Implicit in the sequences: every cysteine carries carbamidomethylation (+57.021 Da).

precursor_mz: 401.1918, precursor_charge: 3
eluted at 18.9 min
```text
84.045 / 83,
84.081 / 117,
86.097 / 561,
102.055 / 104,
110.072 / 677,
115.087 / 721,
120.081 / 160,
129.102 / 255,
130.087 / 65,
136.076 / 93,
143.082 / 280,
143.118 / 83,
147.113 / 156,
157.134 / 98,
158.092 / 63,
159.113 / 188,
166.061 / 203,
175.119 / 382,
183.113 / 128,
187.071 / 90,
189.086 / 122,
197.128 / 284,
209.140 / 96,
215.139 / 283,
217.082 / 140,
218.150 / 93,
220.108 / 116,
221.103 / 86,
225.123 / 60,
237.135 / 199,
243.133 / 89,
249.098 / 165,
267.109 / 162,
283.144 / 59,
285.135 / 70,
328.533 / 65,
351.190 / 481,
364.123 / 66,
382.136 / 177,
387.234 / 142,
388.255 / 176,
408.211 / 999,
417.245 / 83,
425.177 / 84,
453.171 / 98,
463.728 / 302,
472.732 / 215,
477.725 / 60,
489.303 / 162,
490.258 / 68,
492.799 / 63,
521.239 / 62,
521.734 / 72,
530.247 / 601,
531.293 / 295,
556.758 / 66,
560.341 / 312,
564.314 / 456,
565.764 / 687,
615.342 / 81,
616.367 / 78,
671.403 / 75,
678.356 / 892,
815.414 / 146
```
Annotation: 175.119 is y1 +R, 531.293 is y4 +ENL, 678.356 is y5 +F, 815.414 is y6 +H, 408.211 is y6^2+, 472.732 is y7^2+ +E, 530.247 is y8^2+ +D, 565.764 is y9^2+ +A, 143.082 is b2 +AA, 158.092 is y1-NH3, 463.728 is y7-H2O^2+, 521.239 is y8-H2O^2+, 521.734 is y8-NH3^2+, 556.758 is y9-H2O^2+, 115.087 is a2, 187.071 is AD internal, 249.098 is EH-H2O internal, 267.109 is EH internal, 285.135 is HF internal, 364.123 is DEH-H2O internal, 382.136 is DEH internal, 453.171 is ADEH internal, 84.045 is immonium E-H2O, 86.097 is immonium L/I, 102.055 is immonium E, 110.072 is immonium H, 120.081 is immonium F
Best hit: AADEHFENLR
Confidence: very strong, 99%
Molecular formula: C51H76N16O18
Calculated mass: 1200.5523 Da
Matched intensity: 60%
Protein: Vinculin (PSYICH_LOCUS3225, A0A9P0G8R2)
Residues: 583-592
Species: Psylliodes chrysocephalus
Measured neutral mass: 1200.554 Da
Order not fixed by the main ion series: E7-L9

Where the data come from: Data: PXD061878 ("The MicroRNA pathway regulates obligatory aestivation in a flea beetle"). The sample was obtained from Psylliodes chrysocephalus. Digested with trypsin. Tandem mass spectra were obtained on Q Exactive by means of HCD fragmentation.